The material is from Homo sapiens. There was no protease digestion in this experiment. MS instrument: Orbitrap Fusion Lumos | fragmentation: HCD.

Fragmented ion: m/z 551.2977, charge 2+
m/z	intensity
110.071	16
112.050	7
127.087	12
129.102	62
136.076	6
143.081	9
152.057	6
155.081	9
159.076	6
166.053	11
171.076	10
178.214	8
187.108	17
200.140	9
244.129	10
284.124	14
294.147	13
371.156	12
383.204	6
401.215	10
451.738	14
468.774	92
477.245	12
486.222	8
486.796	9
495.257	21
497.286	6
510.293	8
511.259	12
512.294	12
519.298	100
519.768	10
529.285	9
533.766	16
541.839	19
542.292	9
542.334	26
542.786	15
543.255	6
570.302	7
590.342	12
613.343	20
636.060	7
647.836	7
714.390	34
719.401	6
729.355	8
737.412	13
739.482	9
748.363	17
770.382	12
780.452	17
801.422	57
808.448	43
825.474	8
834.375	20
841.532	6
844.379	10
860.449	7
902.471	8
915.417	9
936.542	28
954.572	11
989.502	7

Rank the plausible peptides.
- TRFGKFAKM[Oxidation], probability 0.98

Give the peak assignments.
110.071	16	n/a
112.050	7	n/a
127.087	12	n/a
129.102	62	n/a
136.076	6	n/a
143.081	9	n/a
152.057	6	n/a
155.081	9	n/a
159.076	6	n/a
166.053	11	y1
171.076	10	n/a
178.214	8	n/a
187.108	17	n/a
200.140	9	n/a
244.129	10	n/a
284.124	14	n/a
294.147	13	y2
371.156	12	n/a
383.204	6	n/a
401.215	10	n/a
451.738	14	n/a
468.774	92	b8^2+
477.245	12	n/a
486.222	8	n/a
486.796	9	n/a
495.257	21	n/a
497.286	6	n/a
510.293	8	n/a
511.259	12	n/a
512.294	12	n/a
519.298	100	precursor-CH4SO^2+
519.768	10	n/a
529.285	9	n/a
533.766	16	n/a
541.839	19	n/a
542.292	9	precursor-H2O^2+
542.334	26	n/a
542.786	15	precursor-NH3^2+
543.255	6	n/a
570.302	7	n/a
590.342	12	b5
613.343	20	n/a
636.060	7	n/a
647.836	7	n/a
714.390	34	n/a
719.401	6	b6-H2O
729.355	8	n/a
737.412	13	b6
739.482	9	n/a
748.363	17	n/a
770.382	12	n/a
780.452	17	a7
801.422	57	n/a
808.448	43	b7
825.474	8	n/a
834.375	20	n/a
841.532	6	n/a
844.379	10	n/a
860.449	7	n/a
902.471	8	n/a
915.417	9	n/a
936.542	28	b8
954.572	11	n/a
989.502	7	n/a

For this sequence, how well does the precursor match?
The m/z calculates to 551.2973, so the error is +0.7 ppm.